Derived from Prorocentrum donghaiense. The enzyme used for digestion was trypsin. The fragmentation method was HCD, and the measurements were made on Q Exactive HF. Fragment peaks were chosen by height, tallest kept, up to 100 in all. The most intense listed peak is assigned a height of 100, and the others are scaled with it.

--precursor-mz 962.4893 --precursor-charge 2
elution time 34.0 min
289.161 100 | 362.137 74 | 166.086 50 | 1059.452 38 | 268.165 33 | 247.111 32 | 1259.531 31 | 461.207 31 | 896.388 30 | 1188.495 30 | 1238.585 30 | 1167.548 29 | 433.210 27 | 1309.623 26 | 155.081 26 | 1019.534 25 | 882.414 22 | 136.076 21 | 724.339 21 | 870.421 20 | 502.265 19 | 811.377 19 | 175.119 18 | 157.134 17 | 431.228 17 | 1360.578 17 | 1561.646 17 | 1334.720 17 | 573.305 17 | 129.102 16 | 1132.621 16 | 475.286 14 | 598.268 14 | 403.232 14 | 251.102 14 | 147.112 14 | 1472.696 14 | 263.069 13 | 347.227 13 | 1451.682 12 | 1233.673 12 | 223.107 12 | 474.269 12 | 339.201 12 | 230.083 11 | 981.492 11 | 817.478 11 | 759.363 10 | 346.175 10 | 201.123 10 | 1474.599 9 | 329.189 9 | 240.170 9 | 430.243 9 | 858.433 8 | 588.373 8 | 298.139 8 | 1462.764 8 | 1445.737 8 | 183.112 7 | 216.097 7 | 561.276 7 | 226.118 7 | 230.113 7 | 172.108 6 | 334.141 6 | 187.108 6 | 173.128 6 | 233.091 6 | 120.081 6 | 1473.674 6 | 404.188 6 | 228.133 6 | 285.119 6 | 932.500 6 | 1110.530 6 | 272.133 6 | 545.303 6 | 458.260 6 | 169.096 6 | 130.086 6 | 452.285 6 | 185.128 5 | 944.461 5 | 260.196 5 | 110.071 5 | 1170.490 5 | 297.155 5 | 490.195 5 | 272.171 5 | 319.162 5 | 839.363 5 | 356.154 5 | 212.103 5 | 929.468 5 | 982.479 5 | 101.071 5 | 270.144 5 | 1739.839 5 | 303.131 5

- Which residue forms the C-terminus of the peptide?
  The residue is arginine (R).

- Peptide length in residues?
  Its length is 20 residues.

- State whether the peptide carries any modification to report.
  Yes, this peptide has deamidation on N18.

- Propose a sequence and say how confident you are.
  AIPGLYAAGEVAGGVHGN(deam)NR
ID confidence: firm, 98%

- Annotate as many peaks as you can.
  175.119 y1 +R; 289.161 y2 +N; 404.188 y3 +N(deam); 461.207 y4 +G; 598.268 y5 +H; 811.377 y8 +GGV; 882.414 y9 +A; 981.492 y10 +V; 1110.530 y11 +E; 1167.548 y12 +G; 1238.585 y13 +A; 1309.623 y14 +A; 1472.696 y15 +Y; 1739.839 y18 +PGL; 870.421 y18++; 185.128 b2 +AI; 339.201 b4 +PG; 452.285 b5 +L; 272.133 y2-NH3; 1445.737 b16-H2O; 157.134 a2; 228.133 internal-VAG; 268.165 internal-IPG; 431.228 internal-PGLY; 502.265 internal-PGLYA; 573.305 internal-PGLYAA; 110.071 imm H; 136.076 imm Y

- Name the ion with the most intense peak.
  That peak, m/z 289.161, is y2: the last 2 residues (NR), charge 1+.

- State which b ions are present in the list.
  b2, b4 and b5.

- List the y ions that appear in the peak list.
  y1, y2, y3, y4, y5, y8, y9, y10, y11, y12, y13, y14, y15 and y18.

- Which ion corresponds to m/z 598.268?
  At m/z 598.268 the ion is y5, which denotes the last 5 residues (HGNNR), charge 1+.